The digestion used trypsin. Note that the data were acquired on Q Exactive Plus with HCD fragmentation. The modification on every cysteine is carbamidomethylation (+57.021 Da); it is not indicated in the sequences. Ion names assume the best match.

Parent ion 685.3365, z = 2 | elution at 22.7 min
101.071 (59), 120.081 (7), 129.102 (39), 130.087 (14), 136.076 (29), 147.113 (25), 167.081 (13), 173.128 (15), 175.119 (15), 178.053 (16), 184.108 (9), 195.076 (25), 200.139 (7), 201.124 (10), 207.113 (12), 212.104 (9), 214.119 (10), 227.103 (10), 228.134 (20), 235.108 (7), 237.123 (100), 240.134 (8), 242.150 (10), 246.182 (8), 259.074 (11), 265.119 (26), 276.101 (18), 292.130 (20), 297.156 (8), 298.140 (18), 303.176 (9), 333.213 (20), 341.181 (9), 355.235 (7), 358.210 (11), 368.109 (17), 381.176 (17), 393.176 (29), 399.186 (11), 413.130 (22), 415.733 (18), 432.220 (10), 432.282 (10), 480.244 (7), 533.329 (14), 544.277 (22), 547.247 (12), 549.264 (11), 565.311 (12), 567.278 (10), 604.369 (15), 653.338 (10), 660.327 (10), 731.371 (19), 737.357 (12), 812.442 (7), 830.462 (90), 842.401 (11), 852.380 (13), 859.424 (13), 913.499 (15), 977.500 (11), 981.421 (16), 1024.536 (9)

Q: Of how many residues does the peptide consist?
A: It contains 12 residues.

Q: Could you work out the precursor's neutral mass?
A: Using (m/z − 1.00728) × 2, the mass is 1368.658 Da.

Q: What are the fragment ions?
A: a2 (237.123), y8 (830.462), imm Q (101.071), y1-H2O (129.102), imm Y (136.076), b3 (393.176), b2 (265.119), y1 (147.113), y10-H2O++ (544.277), y3 (333.213), internal QM[+15.9949] (276.101), internal PEA (298.140), y8++ (415.733), y6 (604.369), internal TV-CO (173.128), y9-CH4SO (913.499), y1-NH3 (130.087), y5 (533.329), y9 (977.500), internal PEAT (399.186), parent-CH4SO++ (653.338), y4 (432.282), internal TV (201.124), internal PE (227.103), y2 (246.182), y9-H2O++ (480.244)

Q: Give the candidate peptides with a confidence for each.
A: TYQM[+15.9949]PEATVSVK - confident, 99%
Likely also present: AYGVEDGDAATFR, 2+, precursor 686.31. Ions: y1 (175.119), b2 (235.108), b3 (292.130), y5 (565.311), y7 (737.357), y8 (852.380), y9 (981.421)